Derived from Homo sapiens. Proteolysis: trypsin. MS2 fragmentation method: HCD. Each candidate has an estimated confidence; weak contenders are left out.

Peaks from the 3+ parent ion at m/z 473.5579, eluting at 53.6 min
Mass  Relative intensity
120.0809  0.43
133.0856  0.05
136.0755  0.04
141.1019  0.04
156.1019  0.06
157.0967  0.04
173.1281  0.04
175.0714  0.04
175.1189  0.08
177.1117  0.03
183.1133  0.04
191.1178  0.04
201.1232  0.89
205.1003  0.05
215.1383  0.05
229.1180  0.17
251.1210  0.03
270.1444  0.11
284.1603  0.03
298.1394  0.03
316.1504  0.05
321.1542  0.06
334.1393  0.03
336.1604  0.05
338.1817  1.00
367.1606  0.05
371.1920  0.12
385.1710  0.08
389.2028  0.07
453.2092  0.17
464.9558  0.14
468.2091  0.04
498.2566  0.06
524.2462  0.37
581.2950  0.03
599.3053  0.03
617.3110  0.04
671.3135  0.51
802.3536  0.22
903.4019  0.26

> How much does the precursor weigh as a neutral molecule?
1417.652 Da, calculated as (m/z − 1.00728) × 3.

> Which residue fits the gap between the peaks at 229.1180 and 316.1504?
Gap 87.0324: serine (S), residue mass 87.0320.

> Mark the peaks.
- y1 +R, 175.1189
- y2 +Y, 338.1817
- y3 +D, 453.2092
- y4 +A, 524.2462
- y5 +F, 671.3135
- y5^2, 336.1604
- y6 +M, 802.3536
- y7 +T, 903.4019
- b2 +DI, 229.1180
- b3 +S, 316.1504
- b6 +SIT, 617.3110
- y2-NH3, 321.1542
- b3-H2O, 298.1394
- b4-H2O, 385.1710
- b5-H2O, 498.2566
- b6-H2O, 599.3053
- a2, 201.1232
- int SS, 175.0714
- int IT, 215.1383
- int FAD, 334.1393
- int SSIT, 389.2028
- immonium F, 120.0809
- immonium Y, 136.0755

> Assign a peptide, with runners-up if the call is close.
1. DISSITMFADYR: near certain

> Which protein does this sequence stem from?
Queuosine 5'-phosphate N-glycosylase/hydrolase (QNG1, Q5T6V5), residues 230 to 241.